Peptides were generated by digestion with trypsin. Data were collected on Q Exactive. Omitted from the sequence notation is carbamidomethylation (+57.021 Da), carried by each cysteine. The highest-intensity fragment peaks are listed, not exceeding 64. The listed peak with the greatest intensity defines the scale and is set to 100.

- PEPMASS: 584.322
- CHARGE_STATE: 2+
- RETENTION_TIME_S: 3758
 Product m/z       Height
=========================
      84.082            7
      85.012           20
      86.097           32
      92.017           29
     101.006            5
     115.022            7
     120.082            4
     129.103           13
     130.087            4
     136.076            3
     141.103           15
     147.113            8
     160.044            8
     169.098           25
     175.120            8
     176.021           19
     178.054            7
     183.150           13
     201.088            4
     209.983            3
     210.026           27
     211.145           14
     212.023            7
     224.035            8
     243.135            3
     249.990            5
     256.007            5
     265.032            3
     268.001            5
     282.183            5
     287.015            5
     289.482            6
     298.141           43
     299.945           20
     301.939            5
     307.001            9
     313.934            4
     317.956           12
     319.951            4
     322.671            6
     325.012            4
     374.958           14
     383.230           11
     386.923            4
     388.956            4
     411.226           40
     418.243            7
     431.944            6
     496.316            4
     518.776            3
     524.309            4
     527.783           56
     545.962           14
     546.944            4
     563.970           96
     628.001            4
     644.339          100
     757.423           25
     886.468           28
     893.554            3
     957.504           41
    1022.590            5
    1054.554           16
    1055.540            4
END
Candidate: IPAELPEAATR
Estimated confidence: confident, 99%
Lower-ranked matches: none close
Modified residues: none
Formula: C51H86N14O17
Monoisotopic mass: 1166.6295 Da
Bonds covered: 7 of 10
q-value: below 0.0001
Assigned peaks: 86.097 Imm-L/I, 141.103 internal PA-CO, 169.098 internal PA, 175.120 y1, 183.150 a2, 201.088 internal AE, 211.145 b2, 243.135 internal EL, 282.183 b3, 298.141 internal PAE, 322.671 y6 2+, 383.230 a4, 411.226 b4, 418.243 y4, 496.316 a5, 518.776 y10-H2O 2+, 524.309 b5, 527.783 y10 2+, 644.339 y6, 757.423 y7, 886.468 y8, 957.504 y9, 1054.554 y10